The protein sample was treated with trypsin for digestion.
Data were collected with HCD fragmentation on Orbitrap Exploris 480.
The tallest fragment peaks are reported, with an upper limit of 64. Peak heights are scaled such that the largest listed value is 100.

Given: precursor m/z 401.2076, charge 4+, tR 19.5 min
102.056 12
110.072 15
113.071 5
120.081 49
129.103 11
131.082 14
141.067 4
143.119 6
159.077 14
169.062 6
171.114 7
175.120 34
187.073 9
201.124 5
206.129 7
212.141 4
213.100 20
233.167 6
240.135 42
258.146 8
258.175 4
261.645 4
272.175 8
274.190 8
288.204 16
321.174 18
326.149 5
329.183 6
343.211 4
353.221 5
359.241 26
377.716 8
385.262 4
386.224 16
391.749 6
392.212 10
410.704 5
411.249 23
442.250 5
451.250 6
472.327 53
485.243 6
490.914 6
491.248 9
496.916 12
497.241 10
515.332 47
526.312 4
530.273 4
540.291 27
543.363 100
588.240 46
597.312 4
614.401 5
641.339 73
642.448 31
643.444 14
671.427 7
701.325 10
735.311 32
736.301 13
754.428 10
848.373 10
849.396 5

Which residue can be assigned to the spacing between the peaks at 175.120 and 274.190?
That is a gap of 99.070, so it matches valine (V) (residue mass 99.068).

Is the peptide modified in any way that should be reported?
No modifications to list.

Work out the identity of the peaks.
175.120	y1+
274.190	y2+
411.249	y3+
206.129	y3++
540.291	y4+
641.339	y5+
321.174	y5++
754.428	y6+
377.716	y6++
451.250	y7++
496.916	y12+++
701.325	b6+
261.645	y4-H2O++
442.250	y7-H2O++
102.056	imm E
110.072	imm H
120.081	imm F

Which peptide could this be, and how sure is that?
LNRDSDFLTEHVR
Posterior probability: 99%
Other candidates: none in contention

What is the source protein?
Flagellar biosynthesis protein FlhA (flhA, A0A1M6FVV8, Desulfofundulus thermosubterraneus), residues 561 to 573.

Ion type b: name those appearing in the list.
b6.

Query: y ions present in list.
y1, y2, y3, y4, y5, y6, y7 and y12.

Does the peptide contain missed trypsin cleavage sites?
1 in total, after R3.